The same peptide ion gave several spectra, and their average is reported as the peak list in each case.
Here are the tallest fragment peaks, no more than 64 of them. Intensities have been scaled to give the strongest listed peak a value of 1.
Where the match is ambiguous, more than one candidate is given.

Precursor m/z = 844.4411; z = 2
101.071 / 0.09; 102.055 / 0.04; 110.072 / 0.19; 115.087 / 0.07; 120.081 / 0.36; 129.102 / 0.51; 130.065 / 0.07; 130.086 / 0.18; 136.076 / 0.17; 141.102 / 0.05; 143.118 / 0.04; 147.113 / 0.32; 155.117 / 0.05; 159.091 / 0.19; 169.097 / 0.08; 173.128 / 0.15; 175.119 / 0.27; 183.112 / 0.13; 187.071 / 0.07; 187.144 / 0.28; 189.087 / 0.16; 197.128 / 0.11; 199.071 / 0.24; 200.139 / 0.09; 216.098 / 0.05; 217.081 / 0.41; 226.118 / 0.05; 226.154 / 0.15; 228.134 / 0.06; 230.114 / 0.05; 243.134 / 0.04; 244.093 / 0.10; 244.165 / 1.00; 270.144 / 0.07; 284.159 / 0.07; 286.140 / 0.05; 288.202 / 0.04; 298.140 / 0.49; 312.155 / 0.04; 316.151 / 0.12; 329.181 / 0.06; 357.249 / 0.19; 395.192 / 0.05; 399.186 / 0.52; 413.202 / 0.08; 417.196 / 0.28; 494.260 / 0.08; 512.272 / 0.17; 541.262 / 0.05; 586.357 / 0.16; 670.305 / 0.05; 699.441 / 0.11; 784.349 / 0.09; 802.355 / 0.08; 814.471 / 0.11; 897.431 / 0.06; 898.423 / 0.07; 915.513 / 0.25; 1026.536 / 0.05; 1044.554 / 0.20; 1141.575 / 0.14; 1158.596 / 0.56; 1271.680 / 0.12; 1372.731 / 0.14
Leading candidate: DTVTLNETDLTQIPK (confident, 99%)
Modified residues: none
Molecular formula: C72H122N18O28
Intensity explained: 69%
Protein match: Acid stress chaperone HdeB (hdeB, P0AET2)
Organism: Escherichia coli
Residues whose order the peaks leave open: D1-T2, T11-Q12
Fragment ions:
101.071 / 0.09 (immonium Q); 102.055 / 0.04 (immonium E); 110.072 / 0.19 (unknown); 115.087 / 0.07 (unknown); 120.081 / 0.36 (unknown); 129.102 / 0.51 (y1-H2O); 130.065 / 0.07 (unknown); 130.086 / 0.18 (y1-NH3); 136.076 / 0.17 (unknown); 141.102 / 0.05 (unknown); 143.118 / 0.04 (unknown); 147.113 / 0.32 (y1); 155.117 / 0.05 (unknown); 159.091 / 0.19 (unknown); 169.097 / 0.08 (unknown); 173.128 / 0.15 (unknown); 175.119 / 0.27 (unknown); 183.112 / 0.13 (unknown); 187.071 / 0.07 (unknown); 187.144 / 0.28 (unknown); 189.087 / 0.16 (a2); 197.128 / 0.11 (unknown); 199.071 / 0.24 (b2-H2O); 200.139 / 0.09 (LN-CO internal); 216.098 / 0.05 (NE-CO internal); 217.081 / 0.41 (b2); 226.118 / 0.05 (unknown); 226.154 / 0.15 (y2-H2O); 228.134 / 0.06 (LN internal); 230.114 / 0.05 (TQ internal); 243.134 / 0.04 (unknown); 244.093 / 0.10 (NE internal); 244.165 / 1.00 (y2); 270.144 / 0.07 (unknown); 284.159 / 0.07 (unknown); 286.140 / 0.05 (unknown); 288.202 / 0.04 (unknown); 298.140 / 0.49 (b3-H2O); 312.155 / 0.04 (unknown); 316.151 / 0.12 (b3); 329.181 / 0.06 (TLN internal); 357.249 / 0.19 (y3); 395.192 / 0.05 (unknown); 399.186 / 0.52 (b4-H2O); 413.202 / 0.08 (unknown); 417.196 / 0.28 (b4); 494.260 / 0.08 (unknown); 512.272 / 0.17 (b5-H2O); 541.262 / 0.05 (unknown); 586.357 / 0.16 (y5); 670.305 / 0.05 (unknown); 699.441 / 0.11 (y6); 784.349 / 0.09 (unknown); 802.355 / 0.08 (unknown); 814.471 / 0.11 (y7); 897.431 / 0.06 (unknown); 898.423 / 0.07 (unknown); 915.513 / 0.25 (y8); 1026.536 / 0.05 (y9-H2O); 1044.554 / 0.20 (y9); 1141.575 / 0.14 (y10-NH3); 1158.596 / 0.56 (y10); 1271.680 / 0.12 (y11); 1372.731 / 0.14 (y12)

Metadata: Biological source: Escherichia coli. The peptide ions were fragmented by HCD.